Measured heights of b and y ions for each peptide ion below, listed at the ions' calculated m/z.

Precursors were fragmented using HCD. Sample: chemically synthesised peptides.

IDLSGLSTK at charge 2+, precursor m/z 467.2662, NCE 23
BEGIN PEAKS
147.1128	0.17 "y1"
229.1183	0.74 "b2"
335.1925	0.06 "y3"
342.2024	0.15 "b3"
353.2107	0.15 "y7++"
486.2558	0.06 "b5"
505.2980	0.25 "y5"
592.3301	0.61 "y6"
599.3399	0.11 "b6"
686.3719	0.11 "b7"
705.4141	1.00 "y7"
820.4411	0.71 "y8"
END PEAKS

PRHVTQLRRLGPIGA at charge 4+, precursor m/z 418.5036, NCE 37
BEGIN PEAKS
147.0764	0.86 "y2"
196.1137	0.18 "b3++"
245.6479	0.10 "b4++"
254.1611	0.87 "b2"
260.1605	0.02 "y3"
296.1717	0.13 "b5++"
342.2136	0.02 "y7++"
357.2133	0.04 "y4"
360.2010	0.09 "b6++"
382.2319	0.32 "b9+++"
391.2201	0.85 "b3"
419.9265	0.08 "b10+++"
420.2641	0.04 "y8++"
438.9337	1.00 "b11+++"
471.2846	0.84 "b12+++"
473.2844	0.05 "y13+++"
490.2885	0.13 "b4"
494.7936	0.05 "b8++"
508.9793	0.10 "b13+++"
525.3181	0.07 "y14+++"
527.9865	0.17 "b14+++"
540.8354	0.12 "y10++"
572.8442	0.07 "b9++"
591.3593	0.53 "y11++"
640.8935	0.32 "y12++"
683.4199	0.05 "y7"
706.4233	0.24 "b12++"
719.3947	0.03 "b6"
END PEAKS

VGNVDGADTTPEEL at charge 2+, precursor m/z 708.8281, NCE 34
BEGIN PEAKS
132.1019	0.43 "y1"
157.0972	0.03 "b2"
261.1445	0.14 "y2"
271.1401	0.45 "b3"
370.2085	0.14 "b4"
390.1871	0.05 "y3"
485.2354	0.16 "b5"
487.2399	1.00 "y4"
588.2875	0.09 "y5"
613.2940	0.09 "b7"
728.3210	0.10 "b8"
930.4163	0.08 "b10"
END PEAKS

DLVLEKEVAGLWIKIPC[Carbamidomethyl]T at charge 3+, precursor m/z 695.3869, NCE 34
BEGIN PEAKS
120.0655	0.15 "y1"
229.1183	0.38 "b2"
280.0962	0.14 "y2"
328.1867	0.24 "b3"
366.2097	0.01 "y6++"
377.1489	1.00 "y3"
441.2708	0.07 "b4"
459.2493	0.04 "y7++"
463.7633	0.01 "b8++"
490.2330	0.10 "y4"
499.2819	0.03 "b9++"
527.7926	0.02 "b10++"
570.3134	0.05 "b5"
618.3279	0.18 "y5"
677.3743	0.04 "b12++"
698.4083	0.03 "b6"
731.4120	0.17 "y6"
757.9236	0.01 "y13++"
822.4449	0.01 "y14++"
827.4509	0.08 "b7"
854.5058	0.04 "b15++"
878.9869	0.01 "y15++"
903.0322	0.01 "b16++"
917.4913	0.08 "y7"
926.5193	0.04 "b8"
928.5211	0.02 "y16++"
997.5565	0.02 "b9"
1054.5779	0.09 "b10"
1087.5969	0.01 "y9"
1158.6340	0.01 "y10"
1167.6620	0.08 "b11"
1353.7413	0.01 "b12"
END PEAKS

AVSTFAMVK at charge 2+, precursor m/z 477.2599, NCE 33
BEGIN PEAKS
147.1128	0.27 "y1"
171.1128	0.43 "b2"
246.1812	0.19 "y2"
258.1448	0.05 "b3"
377.2217	0.17 "y3"
448.2588	0.20 "y4"
595.3272	0.25 "y5"
696.3749	0.14 "y6"
783.4069	1.00 "y7"
882.4753	0.02 "y8"
END PEAKS

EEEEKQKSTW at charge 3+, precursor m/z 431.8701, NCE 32
BEGIN PEAKS
205.0972	1.00 "y1"
259.0925	0.44 "b2"
306.1448	0.40 "y2"
389.2163	0.27 "y6++"
518.2589	0.20 "y8++"
521.2719	0.36 "y4"
649.3304	0.19 "y5"
777.4254	0.19 "y6"
END PEAKS

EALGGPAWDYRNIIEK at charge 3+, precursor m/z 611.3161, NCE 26
BEGIN PEAKS
147.1128	0.03 "y1"
201.0870	0.11 "b2"
276.1554	0.05 "y2"
314.1711	0.01 "b3"
389.2395	0.01 "y3"
468.2691	0.07 "y7++"
525.7825	0.03 "y8++"
618.8222	0.06 "y9++"
654.3408	0.04 "y10++"
702.8671	0.30 "y11++"
731.3779	0.38 "y12++"
759.8886	1.00 "y13++"
816.4307	0.30 "y14++"
851.9492	0.02 "y15++"
935.5309	0.01 "y7"
1236.6372	0.01 "y9"
END PEAKS

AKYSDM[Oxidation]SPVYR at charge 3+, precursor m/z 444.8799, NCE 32
BEGIN PEAKS
175.1190	0.48 "y1"
200.1394	0.15 "b2"
267.6554	0.30 "y4++"
283.1345	0.03 "b5++"
311.1714	0.02 "y5++"
338.1823	0.30 "y2"
356.6522	0.05 "b6++"
363.2027	0.06 "b3"
437.2507	0.36 "y3"
450.2347	0.04 "b4"
534.3035	1.00 "y4"
565.2617	0.21 "b5"
621.3355	0.27 "y5"
712.2971	0.03 "b6"
768.3709	0.02 "y6"
799.3291	0.02 "b7"
883.3978	0.02 "y7"
END PEAKS

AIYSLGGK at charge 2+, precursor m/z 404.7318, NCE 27
BEGIN PEAKS
147.1128	0.04 "y1"
185.1284	0.17 "b2"
204.1343	0.04 "y2"
261.1557	0.12 "y3"
312.6712	0.06 "y6++"
369.2133	0.02 "y7++"
374.2398	0.09 "y4"
461.2718	0.18 "y5"
624.3351	1.00 "y6"
737.4192	0.03 "y7"
END PEAKS

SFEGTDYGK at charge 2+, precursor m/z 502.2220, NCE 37
BEGIN PEAKS
147.1128	0.20 "y1"
204.1343	0.75 "y2"
235.1077	0.44 "b2"
292.1397	0.01 "y5++"
364.1503	0.02 "b3"
367.1976	1.00 "y3"
482.2245	0.24 "y4"
583.2722	0.10 "y5"
640.2937	0.57 "y6"
769.3363	0.44 "y7"
916.4047	0.02 "y8"
END PEAKS

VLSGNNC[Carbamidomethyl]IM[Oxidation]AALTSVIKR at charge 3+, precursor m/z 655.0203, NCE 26
BEGIN PEAKS
175.1190	0.02 "y1"
213.1598	0.16 "b2"
300.1918	0.03 "b3"
303.2139	0.01 "y2"
352.2267	0.01 "y6++"
357.2133	0.01 "b4"
408.7687	0.01 "y7++"
416.2980	0.01 "y3"
444.2873	0.01 "y8++"
471.2562	0.01 "b5"
479.8058	0.01 "y9++"
515.3664	0.01 "y4"
553.3235	0.02 "y10++"
585.2991	0.01 "b6"
602.3984	0.02 "y5"
609.8655	0.02 "y11++"
689.8809	0.03 "y12++"
703.4461	0.05 "y6"
745.3298	0.01 "b7"
746.9023	0.07 "y13++"
803.9238	0.06 "y14++"
816.5302	0.04 "y7"
832.4346	0.14 "y15++"
858.4138	0.01 "b8"
875.9506	1.00 "y16++"
887.5673	0.02 "y8"
932.4926	0.06 "y17++"
958.6044	0.03 "y9"
1005.4492	0.01 "b9"
1076.4863	0.01 "b10"
1105.6398	0.02 "y10"
1147.5234	0.01 "b11"
1218.7239	0.01 "y11"
END PEAKS